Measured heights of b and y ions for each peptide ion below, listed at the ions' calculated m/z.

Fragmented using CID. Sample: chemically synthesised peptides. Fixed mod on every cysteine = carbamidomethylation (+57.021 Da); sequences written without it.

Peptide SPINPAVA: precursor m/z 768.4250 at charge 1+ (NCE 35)
357.213 9 y4, 412.219 19 b4,
471.256 7 y5, 509.272 2 b5,
580.309 15 b6, 679.377 100 b7

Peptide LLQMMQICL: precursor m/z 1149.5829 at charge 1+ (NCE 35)
355.234 3 b3, 486.274 4 b4,
533.275 6 y4, 617.315 26 b5,
664.316 9 y5, 745.374 36 b6,
795.356 4 y6, 858.458 100 b7,
923.415 6 y7, 1018.488 43 b8,
1036.499 2 y8

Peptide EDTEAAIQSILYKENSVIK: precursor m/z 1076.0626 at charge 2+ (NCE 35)
346.124 2 b3, 359.265 2 y3,
446.297 3 y4, 475.167 2 b4,
546.204 3 b5, 547.316 1 y9++,
560.340 13 y5, 603.858 1 y10++,
617.241 16 b6, 647.374 2 y11++,
689.383 28 y6, 711.404 3 y12++,
730.325 18 b7, 731.875 7 b13++,
767.946 9 y13++, 796.396 2 b14++,
803.464 18 y14++, 817.478 37 y7,
838.983 30 y15++, 853.418 1 b15++,
858.384 8 b8, 896.934 5 b16++,
903.504 7 y16++, 945.416 14 b9,
946.468 6 b17++, 954.028 100 y17++,
980.541 60 y8, 1003.010 5 b18++,
1011.541 12 y18++, 1058.500 45 b10,
1093.625 60 y9, 1171.584 7 b11,
1206.709 28 y10, 1293.741 70 y11,
1334.647 6 b12, 1421.800 66 y12,
1462.742 3 b13, 1534.884 34 y13,
1591.785 9 b14, 1605.921 15 y14,
1676.958 5 y15, 1705.828 4 b15,
1792.860 2 b16, 1891.928 5 b17